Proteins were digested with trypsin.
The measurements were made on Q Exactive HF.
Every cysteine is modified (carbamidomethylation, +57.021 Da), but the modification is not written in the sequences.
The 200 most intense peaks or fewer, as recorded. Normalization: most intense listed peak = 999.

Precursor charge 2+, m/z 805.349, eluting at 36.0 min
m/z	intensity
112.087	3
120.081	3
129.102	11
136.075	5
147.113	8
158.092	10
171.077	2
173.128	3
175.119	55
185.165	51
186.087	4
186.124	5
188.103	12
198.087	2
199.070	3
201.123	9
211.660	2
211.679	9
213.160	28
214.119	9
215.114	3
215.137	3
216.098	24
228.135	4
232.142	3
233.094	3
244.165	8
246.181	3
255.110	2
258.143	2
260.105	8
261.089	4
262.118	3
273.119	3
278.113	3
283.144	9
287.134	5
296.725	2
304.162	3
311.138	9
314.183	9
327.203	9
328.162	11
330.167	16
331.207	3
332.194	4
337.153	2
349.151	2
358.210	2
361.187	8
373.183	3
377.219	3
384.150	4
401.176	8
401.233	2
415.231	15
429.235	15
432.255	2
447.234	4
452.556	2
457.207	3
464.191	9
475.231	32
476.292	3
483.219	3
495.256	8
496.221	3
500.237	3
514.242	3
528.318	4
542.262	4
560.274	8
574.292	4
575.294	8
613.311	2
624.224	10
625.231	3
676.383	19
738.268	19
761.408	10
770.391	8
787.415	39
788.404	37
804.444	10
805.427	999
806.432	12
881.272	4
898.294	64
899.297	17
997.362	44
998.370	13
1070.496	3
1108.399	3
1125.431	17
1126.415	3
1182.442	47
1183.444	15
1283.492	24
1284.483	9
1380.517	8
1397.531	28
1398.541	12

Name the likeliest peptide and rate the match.
VINTGQVCNCCER
Confidence in the match: 99%

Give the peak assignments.
- 175.119: y1
- 304.162: y2
- 464.191: y3
- 624.224: y4
- 738.268: y5
- 898.294: y6
- 997.362: y7
- 1125.431: y8
- 1182.442: y9
- 1283.492: y10
- 1397.531: y11
- 213.160: b2
- 327.203: b3
- 158.092: y1-NH3
- 287.134: y2-NH3
- 881.272: y6-NH3
- 1108.399: y8-NH3
- 1380.517: y11-NH3
- 185.165: a2
- 186.087: int(GQ)
- 188.103: int(NT-CO)
- 198.087: int(NT-H2O)
- 216.098: int(NT)
- 228.135: int(IN)
- 255.110: int(NTG-H2O)
- 260.105: int(VC)
- 273.119: int(NTG)
- 401.176: int(NTGQ)
- 112.087: R-NH3 immonium
- 625.231: y4 isotope
- 899.297: y6 isotope
- 998.370: y7 isotope
- 1183.444: y9 isotope
- 1398.541: y11 isotope

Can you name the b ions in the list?
b2 and b3.

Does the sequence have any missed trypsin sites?
None were missed.